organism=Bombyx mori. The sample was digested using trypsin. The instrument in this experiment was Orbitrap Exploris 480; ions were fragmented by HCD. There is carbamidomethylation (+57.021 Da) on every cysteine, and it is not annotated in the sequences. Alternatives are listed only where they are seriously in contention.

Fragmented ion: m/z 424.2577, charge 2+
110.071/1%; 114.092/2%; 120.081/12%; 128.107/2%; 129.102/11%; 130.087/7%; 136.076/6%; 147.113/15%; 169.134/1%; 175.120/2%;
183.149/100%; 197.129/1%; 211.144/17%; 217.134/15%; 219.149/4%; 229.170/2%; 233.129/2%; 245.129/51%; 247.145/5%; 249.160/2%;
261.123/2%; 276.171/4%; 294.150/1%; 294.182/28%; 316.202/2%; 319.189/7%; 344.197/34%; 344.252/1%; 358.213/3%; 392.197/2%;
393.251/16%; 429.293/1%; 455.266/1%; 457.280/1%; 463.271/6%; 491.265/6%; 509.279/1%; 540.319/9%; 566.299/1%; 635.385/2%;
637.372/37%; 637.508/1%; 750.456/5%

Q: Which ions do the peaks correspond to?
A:
imm F 120.081
y1-H2O 129.102
y1-NH3 130.087
y1 147.113
a2 183.149
b2 211.144
int(PF-CO) 217.134
int(FV-CO) 219.149
int(PF) 245.129
int(FV) 247.145
y2-H2O 276.171
y2 294.182
y5++ 319.189
int(PFV) 344.197
int(LPF) 358.213
y3 393.251
b4 455.266
int(LPFV) 457.280
int(PFVF) 491.265
y4 540.319
y5 637.372
y6 750.456

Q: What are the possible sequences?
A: PLPFVFK - 0.99

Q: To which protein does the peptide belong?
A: Large ribosomal subunit protein uL4 C-terminal domain-containing protein (692659, A0A8R2C6L3), residues 26 to 32; the same sequence is also encoded elsewhere (other genes: 1).

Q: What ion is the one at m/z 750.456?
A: m/z 750.456 represents y6, namely the last 6 residues (LPFVFK), charge 1+.

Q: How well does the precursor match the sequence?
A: theoretical_mz=424.2575; error=+0.6 ppm.